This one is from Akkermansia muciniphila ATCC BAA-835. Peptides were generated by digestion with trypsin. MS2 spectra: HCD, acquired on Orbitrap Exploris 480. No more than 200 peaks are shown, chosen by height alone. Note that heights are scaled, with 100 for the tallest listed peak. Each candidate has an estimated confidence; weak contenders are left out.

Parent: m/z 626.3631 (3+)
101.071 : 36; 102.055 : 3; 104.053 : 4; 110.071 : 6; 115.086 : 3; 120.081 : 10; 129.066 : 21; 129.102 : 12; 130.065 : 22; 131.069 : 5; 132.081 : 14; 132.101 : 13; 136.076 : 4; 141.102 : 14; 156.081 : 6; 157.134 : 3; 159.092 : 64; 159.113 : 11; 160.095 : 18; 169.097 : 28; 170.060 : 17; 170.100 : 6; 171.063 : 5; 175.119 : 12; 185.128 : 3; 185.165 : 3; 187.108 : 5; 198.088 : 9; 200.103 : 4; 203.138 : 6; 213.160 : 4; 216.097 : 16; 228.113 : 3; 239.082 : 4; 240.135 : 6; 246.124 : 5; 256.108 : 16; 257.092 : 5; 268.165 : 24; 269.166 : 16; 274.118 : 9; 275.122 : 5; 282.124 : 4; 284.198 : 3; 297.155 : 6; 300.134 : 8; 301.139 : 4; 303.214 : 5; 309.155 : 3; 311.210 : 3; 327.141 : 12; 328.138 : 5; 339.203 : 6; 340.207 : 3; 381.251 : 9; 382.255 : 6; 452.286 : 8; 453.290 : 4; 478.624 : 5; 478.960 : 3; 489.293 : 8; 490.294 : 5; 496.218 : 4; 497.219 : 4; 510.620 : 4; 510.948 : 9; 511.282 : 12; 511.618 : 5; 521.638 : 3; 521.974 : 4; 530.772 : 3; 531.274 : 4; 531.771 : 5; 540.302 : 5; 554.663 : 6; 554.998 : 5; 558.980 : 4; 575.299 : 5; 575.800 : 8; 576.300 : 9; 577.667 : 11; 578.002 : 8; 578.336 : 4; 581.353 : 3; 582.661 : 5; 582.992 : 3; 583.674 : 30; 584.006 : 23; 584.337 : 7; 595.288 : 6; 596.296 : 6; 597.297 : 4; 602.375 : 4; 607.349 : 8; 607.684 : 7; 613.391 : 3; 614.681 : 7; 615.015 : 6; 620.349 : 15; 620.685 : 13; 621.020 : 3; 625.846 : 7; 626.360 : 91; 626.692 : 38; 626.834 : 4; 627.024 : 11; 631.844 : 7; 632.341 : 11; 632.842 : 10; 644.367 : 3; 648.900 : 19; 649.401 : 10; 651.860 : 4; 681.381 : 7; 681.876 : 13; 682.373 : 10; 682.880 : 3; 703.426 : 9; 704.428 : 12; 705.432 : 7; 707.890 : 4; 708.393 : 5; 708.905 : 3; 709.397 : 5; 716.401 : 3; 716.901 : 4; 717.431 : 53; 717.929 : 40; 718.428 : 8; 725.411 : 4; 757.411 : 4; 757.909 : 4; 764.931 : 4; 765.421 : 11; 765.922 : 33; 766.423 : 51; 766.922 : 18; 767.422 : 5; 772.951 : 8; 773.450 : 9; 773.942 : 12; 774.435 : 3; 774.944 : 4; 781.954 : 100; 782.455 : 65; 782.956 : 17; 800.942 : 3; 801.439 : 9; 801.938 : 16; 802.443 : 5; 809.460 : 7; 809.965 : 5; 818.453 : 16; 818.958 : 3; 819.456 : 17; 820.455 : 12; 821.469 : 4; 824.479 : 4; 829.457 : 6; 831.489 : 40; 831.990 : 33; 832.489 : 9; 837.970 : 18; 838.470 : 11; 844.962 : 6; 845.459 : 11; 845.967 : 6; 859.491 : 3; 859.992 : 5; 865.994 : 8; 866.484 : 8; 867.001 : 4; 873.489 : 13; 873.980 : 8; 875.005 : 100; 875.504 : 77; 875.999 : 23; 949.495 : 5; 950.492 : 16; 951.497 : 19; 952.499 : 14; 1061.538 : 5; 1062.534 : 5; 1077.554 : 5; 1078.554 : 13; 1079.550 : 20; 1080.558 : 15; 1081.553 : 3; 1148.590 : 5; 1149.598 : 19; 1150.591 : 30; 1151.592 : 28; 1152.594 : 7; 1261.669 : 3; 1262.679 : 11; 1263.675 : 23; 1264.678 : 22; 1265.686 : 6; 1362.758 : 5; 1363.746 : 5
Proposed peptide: GASVEHAERLIRLLEAL (0.90)
Modifications: none; Formula: C82H141N25O25; Calculated mass: 1876.0530 Da; Mass error: +7.7 ppm; Explained intensity: 45%; Bond coverage: 11 of 16; Protein match: NAD(P)H dehydrogenase (Quinone) (Amuc_1809, B2UN16); Measured neutral mass: 1876.067 Da; Order taken from the database: E8-L13
Fragment annotation: a2 at 101.071, imm E at 102.055, imm H at 110.071, b2 at 129.066, y1 at 132.101, y2-H2O at 185.128, b3-H2O at 198.088, y2 at 203.138, b3 at 216.097, b4-H2O at 297.155, y14+++ at 554.663, y14+++ isotope at 554.998, y15+++ at 583.674, y15+++ isotope at 584.006, y15+++ 2nd isotope at 584.337, y16+++ at 607.349, y16+++ isotope at 607.684, y10++ at 613.391, parent-H2O+++ at 620.349, parent-H2O+++ isotope at 620.685, parent-H2O+++ 2nd isotope at 621.020, parent+++ at 626.360, parent+++ isotope at 626.692, parent+++ 2nd isotope at 627.024, y11++ at 648.900, y11++ isotope at 649.401, b12-NH3++ at 651.860, b13-H2O++ at 707.890, b13-NH3++ at 708.393, b13++ at 716.901, y12++ at 717.431, y12++ isotope at 717.929, y12++ 2nd isotope at 718.428, b14-NH3++ at 764.931, y13-H2O++ at 772.951, b14++ at 773.450, y13++ at 781.954, y13++ isotope at 782.455, y13++ 2nd isotope at 782.956, b15-NH3++ at 829.457, y14++ at 831.489, y14++ isotope at 831.990, y14++ 2nd isotope at 832.489, b15++ at 837.970, b15++ isotope at 838.470, y15-H2O++ at 865.994, y15-NH3++ at 866.484, b16++ at 873.489, y15++ at 875.005, y15++ isotope at 875.504, y15++ 2nd isotope at 875.999
Probably mixed in: WSAPAVLAQMDTLWKR (3+, m/z 625.00): y1 at 175.119, b2 at 274.118, y2 at 303.214, y3 at 489.293, y4 at 602.375, y5 at 703.426, y6 at 818.453, y7 at 949.495, y8 at 1077.554, y9 at 1148.590, y10 at 1261.669